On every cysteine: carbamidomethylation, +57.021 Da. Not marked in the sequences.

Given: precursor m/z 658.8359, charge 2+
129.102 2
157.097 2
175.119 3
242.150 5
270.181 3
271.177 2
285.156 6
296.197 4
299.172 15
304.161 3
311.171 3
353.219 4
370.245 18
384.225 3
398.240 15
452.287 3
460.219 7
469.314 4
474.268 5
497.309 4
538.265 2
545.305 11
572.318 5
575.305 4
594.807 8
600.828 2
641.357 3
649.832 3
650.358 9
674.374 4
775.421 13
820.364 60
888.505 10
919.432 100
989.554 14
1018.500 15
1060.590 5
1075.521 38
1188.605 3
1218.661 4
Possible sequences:
- GALGVVCDAGIER - 99%
Molecular formula: C54H93N17O19S
Error: +1.4 ppm
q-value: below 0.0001
Protein match: Kynureninase (kynU, A0A0D8FX77)
Organism: Ferrimicrobium acidiphilum
Observed mass: 1315.657 Da
Order taken from the database: G1-A2, C7-D8, G10-I11
Identified fragments: 175.119 -> y1, 304.161 -> y2, 474.268 -> y4, 545.305 -> y5, 820.364 -> y7, 919.432 -> y8, 460.219 -> y8(2+), 1018.500 -> y9, 1075.521 -> y10, 538.265 -> y10(2+), 1188.605 -> y11, 594.807 -> y11(2+), 242.150 -> b3, 299.172 -> b4, 398.240 -> b5, 497.309 -> b6, 271.177 -> a4, 370.245 -> a5, 469.314 -> a6, 649.832 -> precursor-H2O(2+), 129.102 -> int(GV-CO), 157.097 -> int(GV), 270.181 -> int(LGV)

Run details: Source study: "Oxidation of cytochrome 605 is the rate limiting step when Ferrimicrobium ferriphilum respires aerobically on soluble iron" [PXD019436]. The material is from Ferrimicrobium acidiphilum DSM 19497. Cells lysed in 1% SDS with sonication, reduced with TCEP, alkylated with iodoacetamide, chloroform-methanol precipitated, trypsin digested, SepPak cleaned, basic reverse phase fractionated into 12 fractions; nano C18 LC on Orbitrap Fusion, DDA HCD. enzyme=trypsin. For these measurements the instrument was Orbitrap Fusion and fragmentation was done by HCD.